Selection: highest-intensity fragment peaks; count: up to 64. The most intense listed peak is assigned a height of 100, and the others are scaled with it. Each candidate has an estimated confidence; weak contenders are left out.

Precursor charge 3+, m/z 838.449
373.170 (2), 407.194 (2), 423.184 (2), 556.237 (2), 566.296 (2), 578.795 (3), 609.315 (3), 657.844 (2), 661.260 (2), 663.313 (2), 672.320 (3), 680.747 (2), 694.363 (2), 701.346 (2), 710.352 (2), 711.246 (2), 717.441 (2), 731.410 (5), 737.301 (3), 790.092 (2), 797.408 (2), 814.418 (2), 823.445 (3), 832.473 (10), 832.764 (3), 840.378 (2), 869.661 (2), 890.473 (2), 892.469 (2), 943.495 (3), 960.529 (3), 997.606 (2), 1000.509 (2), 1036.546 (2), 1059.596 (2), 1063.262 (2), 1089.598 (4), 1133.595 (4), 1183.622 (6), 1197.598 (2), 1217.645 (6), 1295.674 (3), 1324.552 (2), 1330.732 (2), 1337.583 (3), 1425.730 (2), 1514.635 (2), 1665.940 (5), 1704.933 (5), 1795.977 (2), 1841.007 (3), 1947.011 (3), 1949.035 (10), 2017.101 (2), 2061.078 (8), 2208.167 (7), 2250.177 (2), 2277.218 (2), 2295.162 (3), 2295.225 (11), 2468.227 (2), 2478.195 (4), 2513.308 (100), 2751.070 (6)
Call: FASFIDKVQFLEQQN(+0.98)KVLETK (confidence 95%)
Elemental formula: C116H181N27O35
Monoisotopic mass: 2512.3213 Da
Explained intensity: 26%
Bond coverage: 12 of 20
Protein: Keratin, type II cytoskeletal 4 (KRT4, P19013)
Position in protein: 148-168
Observed mass: 2512.325 Da
Fragment ions: 2295.225 -> y19, 832.473 -> y7, 2208.167 -> y18, 1217.645 -> y10, 1183.622 -> b10, 1704.933 -> y14, 1133.595 -> b19(2+), 960.529 -> y8, 832.764 -> prec-NH3(3+), 609.315 -> y10(2+), 943.495 -> y8-NH3, 1036.546 -> b9, 663.313 -> b6-H2O, 2277.218 -> y19-H2O, 1330.732 -> y11, 566.296 -> b5, 717.441 -> y6, 1425.730 -> b12, 890.473 -> b8-H2O

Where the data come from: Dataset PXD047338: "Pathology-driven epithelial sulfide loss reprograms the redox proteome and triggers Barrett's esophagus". Material from Homo sapiens was analysed. Sample details: material: esophageal biopsy. enzyme=trypsin. Note that the instrument was timsTOF Pro 2.